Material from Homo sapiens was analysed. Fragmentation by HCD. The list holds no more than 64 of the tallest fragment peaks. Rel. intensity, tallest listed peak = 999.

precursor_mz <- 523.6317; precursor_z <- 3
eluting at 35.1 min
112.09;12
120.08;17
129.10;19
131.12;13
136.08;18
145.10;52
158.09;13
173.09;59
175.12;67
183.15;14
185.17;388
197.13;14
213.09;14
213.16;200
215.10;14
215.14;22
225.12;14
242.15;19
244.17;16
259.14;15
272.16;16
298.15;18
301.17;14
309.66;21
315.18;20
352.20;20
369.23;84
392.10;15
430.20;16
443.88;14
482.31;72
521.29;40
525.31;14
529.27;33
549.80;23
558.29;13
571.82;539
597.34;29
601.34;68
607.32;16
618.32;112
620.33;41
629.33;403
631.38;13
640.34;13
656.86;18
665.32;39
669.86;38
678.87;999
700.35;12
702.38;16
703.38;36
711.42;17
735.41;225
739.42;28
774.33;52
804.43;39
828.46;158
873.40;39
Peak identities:
y(1): 175.12
y(6): 618.32
y(6)++: 309.66
y(8): 828.46
y(10)++: 521.29
y(11)++: 571.82
y(12)++: 629.33
y(13)++: 678.87
y(14)++: 735.41
b(2): 213.16
y(1)-NH3: 158.09
y(2)-NH3: 259.14
y(12)-H2O++: 620.33
y(13)-H2O++: 669.86
a(2): 185.17
internal VD: 215.10
internal TGR: 315.18
internal DTGR: 430.20
Imm-R-NH3: 112.09
Proposed peptides:
* VLVDTGRPLPGTSTR, 0.80
* VLVDTGRPIPGTSTR, 0.20
Measured neutral mass: 1567.873 Da